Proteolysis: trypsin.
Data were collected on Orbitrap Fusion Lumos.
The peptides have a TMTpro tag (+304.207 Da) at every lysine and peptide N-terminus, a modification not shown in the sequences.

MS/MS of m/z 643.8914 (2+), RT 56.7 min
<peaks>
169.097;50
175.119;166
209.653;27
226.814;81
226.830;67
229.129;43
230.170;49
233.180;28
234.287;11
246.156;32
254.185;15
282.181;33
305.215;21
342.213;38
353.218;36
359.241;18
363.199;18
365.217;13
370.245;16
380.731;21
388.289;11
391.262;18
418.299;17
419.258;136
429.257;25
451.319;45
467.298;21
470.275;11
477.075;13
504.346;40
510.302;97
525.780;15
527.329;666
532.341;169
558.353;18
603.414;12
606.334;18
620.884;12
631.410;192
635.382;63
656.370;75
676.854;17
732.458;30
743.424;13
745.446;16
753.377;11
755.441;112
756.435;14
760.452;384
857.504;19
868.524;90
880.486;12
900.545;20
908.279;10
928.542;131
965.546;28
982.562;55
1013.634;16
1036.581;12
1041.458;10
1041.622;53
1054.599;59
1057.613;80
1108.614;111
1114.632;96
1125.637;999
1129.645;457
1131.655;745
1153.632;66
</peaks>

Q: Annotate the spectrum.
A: 175.119 (y1 +R); 246.156 (y2 +A); 359.241 (y3 +I); 527.329 (y5 +PA); 656.370 (y6 +E); 755.441 (y7 +V); 868.524 (y8 +L); 419.258 (b1 +N); 532.341 (b2 +L); 631.410 (b3 +V); 760.452 (b4 +E); 857.504 (b5 +P); 928.542 (b6 +A); 1041.622 (b7 +I); 229.129 (y2-NH3); 342.213 (y3-NH3); 510.302 (y5-NH3); 743.424 (b4-NH3); 391.262 (a1); 504.346 (a2); 603.414 (a3); 732.458 (a4); 900.545 (a6); 1013.634 (a7); 635.382 (prec-NH3²⁺); 169.097 (internal-PA); 282.181 (internal-PAI); 353.218 (internal-PAIA); 305.215 (whole tag)

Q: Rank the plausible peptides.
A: NLVEPAIAR - 0.99

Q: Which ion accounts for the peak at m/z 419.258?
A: At m/z 419.258: b1, corresponding to the first residue (N), charge 1+.

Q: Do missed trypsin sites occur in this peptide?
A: There are none.

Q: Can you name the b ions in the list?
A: b1, b2, b3, b4, b5, b6 and b7.

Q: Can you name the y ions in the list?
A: y1, y2, y3, y5, y6, y7 and y8.